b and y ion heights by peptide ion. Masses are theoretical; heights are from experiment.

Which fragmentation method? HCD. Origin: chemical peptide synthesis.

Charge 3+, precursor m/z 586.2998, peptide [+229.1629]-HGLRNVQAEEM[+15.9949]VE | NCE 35
148.060 <340> "y1"
247.129 <150> "y2"
347.222 <20> "b4^2"
367.229 <40> "b1"
394.164 <10> "y3"
404.243 <20> "b5^2"
453.777 <40> "b6^2"
517.806 <310> "b7^2"
553.325 <260> "b8^2"
617.846 <440> "b9^2"
682.368 <999> "b10^2"
755.885 <340> "b11^2"

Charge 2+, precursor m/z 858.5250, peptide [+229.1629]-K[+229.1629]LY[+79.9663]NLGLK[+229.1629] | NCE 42
376.276 <999> "y1"
489.360 <190> "y2"
546.381 <719> "y3"
587.428 <949> "b1"
659.465 <230> "y4"
700.512 <290> "b2"
773.508 <230> "y5"
943.542 <160> "b3"
1057.585 <330> "b4"
1129.622 <140> "y7"

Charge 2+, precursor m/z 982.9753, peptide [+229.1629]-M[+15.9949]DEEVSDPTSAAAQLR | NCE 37
175.119 <110> "y1"
288.203 <10> "y2"
377.206 <20> "b1"
416.262 <20> "y3"
487.299 <20> "y4"
492.233 <20> "b2"
629.373 <30> "y6"
716.405 <40> "y7"
750.318 <30> "b4"
849.386 <20> "b5"
914.505 <999> "y9"
1029.532 <30> "y10"
1051.445 <80> "b7"
1116.564 <70> "y11"
1215.633 <60> "y12"
1344.675 <30> "y13"
1473.718 <60> "y14"
1588.745 <40> "y15"

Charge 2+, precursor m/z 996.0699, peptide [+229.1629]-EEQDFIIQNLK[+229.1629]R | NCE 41
175.119 <360> "y1"
359.213 <529> "b1"
488.255 <360> "b2"
532.377 <90> "y2"
616.314 <150> "b3"
630.903 <130> "y8^2"
645.461 <60> "y3"
731.341 <999> "b4"
759.504 <90> "y4"
878.409 <500> "b5"
887.562 <120> "y5"
991.493 <340> "b6"
1000.646 <140> "y6"
1104.578 <180> "b7"
1113.731 <100> "y7"
1232.636 <80> "b8"
1260.799 <460> "y8"
1375.826 <140> "y9"
1632.927 <90> "y11"

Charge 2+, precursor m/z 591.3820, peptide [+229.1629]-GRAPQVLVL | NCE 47
132.102 <50> "y1"
231.170 <80> "y2"
306.195 <200> "b4^2"
370.224 <999> "b5^2"
419.758 <340> "b6^2"
443.293 <110> "b2"
476.301 <110> "b7^2"
514.330 <30> "b3"
611.383 <60> "b4"
739.441 <150> "b5"
838.510 <70> "b6"
951.594 <20> "b7"

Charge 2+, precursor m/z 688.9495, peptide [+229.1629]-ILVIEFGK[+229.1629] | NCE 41
343.254 <959> "b1"
376.276 <200> "y1"
433.297 <370> "y2"
456.338 <999> "b2"
555.407 <689> "b3"
580.366 <440> "y3"
668.491 <210> "b4"
709.408 <320> "y4"
797.533 <210> "b5"
822.492 <290> "y5"
921.561 <150> "y6"
944.602 <40> "b6"
1001.623 <20> "b7"
1034.645 <160> "y7"

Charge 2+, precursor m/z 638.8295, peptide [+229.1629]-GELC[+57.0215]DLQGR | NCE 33
175.119 <190> "y1"
232.140 <60> "y2"
287.192 <70> "b1"
360.199 <40> "y3"
416.234 <210> "b2"
473.283 <909> "y4"
529.318 <110> "b3"
588.310 <50> "y5"
689.349 <80> "b4"
748.341 <60> "y6"
804.376 <999> "b5"
861.425 <120> "y7"
917.460 <170> "b6"
990.467 <20> "y8"
1045.519 <90> "b7"
1102.540 <90> "b8"

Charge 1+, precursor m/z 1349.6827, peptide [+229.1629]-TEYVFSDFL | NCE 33
279.170 <10> "y2"
331.218 <170> "b1"
460.260 <659> "b2"
623.324 <999> "b3"
722.392 <809> "b4"
869.461 <330> "b5"
956.493 <110> "b6"
1071.520 <490> "b7"
1218.588 <80> "b8"

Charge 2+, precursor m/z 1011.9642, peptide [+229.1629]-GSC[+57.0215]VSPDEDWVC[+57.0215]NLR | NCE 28
175.119 <220> "y1"
287.192 <120> "b1"
288.203 <60> "y2"
374.224 <140> "b2"
402.246 <60> "y3"
534.254 <250> "b3"
546.251 <10> "y8^2"
562.277 <120> "y4"
633.323 <390> "b4"
661.345 <60> "y5"
720.355 <490> "b5"
847.424 <999> "y6"
932.435 <420> "b7"
962.451 <130> "y7"
1061.477 <100> "b8"
1091.494 <380> "y8"
1176.504 <529> "b9"
1303.574 <190> "y10"
1362.583 <60> "b10"
1390.606 <130> "y11"
1461.652 <50> "b11"
1489.674 <30> "y12"
1736.737 <20> "y14"

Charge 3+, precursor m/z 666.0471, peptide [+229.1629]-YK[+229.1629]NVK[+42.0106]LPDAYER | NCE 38
175.119 <769> "y1"
304.162 <50> "y2"
375.674 <70> "y6^2"
375.749 <110> "b2^2"
393.234 <120> "b1"
432.771 <380> "b3^2"
467.225 <50> "y3"
482.305 <310> "b4^2"
538.262 <979> "y4"
567.358 <999> "b5^2"
623.900 <410> "b6^2"
653.289 <80> "y5"
729.940 <230> "b8^2"
750.342 <410> "y6"
750.491 <20> "b2"
765.458 <60> "b9^2"
802.454 <40> "y11^2"
863.426 <130> "y7"
911.511 <40> "b11^2"
963.603 <40> "b4"
1033.531 <100> "y8"
1132.600 <30> "y9"
1133.708 <50> "b5"
1246.643 <20> "y10"

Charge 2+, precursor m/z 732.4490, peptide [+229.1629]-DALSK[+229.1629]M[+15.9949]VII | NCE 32
245.186 <20> "y2"
345.197 <230> "b1"
416.234 <140> "b2"
487.308 <160> "b5^2"
529.318 <190> "b3"
560.825 <250> "b6^2"
610.360 <689> "b7^2"
616.350 <60> "b4"
666.902 <999> "b8^2"
848.548 <10> "y5"
935.580 <50> "y6"
1048.664 <20> "y7"
1119.701 <60> "y8"

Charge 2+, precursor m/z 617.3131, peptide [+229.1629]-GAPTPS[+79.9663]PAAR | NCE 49
175.119 <919> "y1"
246.156 <130> "y2"
287.192 <789> "b1"
317.193 <50> "y3"
358.229 <999> "b2"
414.246 <500> "y4"
455.282 <150> "b3"
556.329 <609> "b4"

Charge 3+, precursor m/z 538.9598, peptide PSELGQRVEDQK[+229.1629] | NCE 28
185.092 <180> "b2"
314.135 <150> "b3"
376.276 <50> "y1"
384.704 <30> "b7^2"
427.219 <110> "b4"
434.238 <30> "b8^2"
484.240 <20> "b5"
498.759 <70> "b9^2"
504.334 <130> "y2"
556.273 <70> "b10^2"
566.320 <80> "y7^2"
594.830 <699> "y8^2"
619.361 <50> "y3"
651.372 <500> "y9^2"
715.894 <639> "y10^2"
748.404 <30> "y4"
759.410 <999> "y11^2"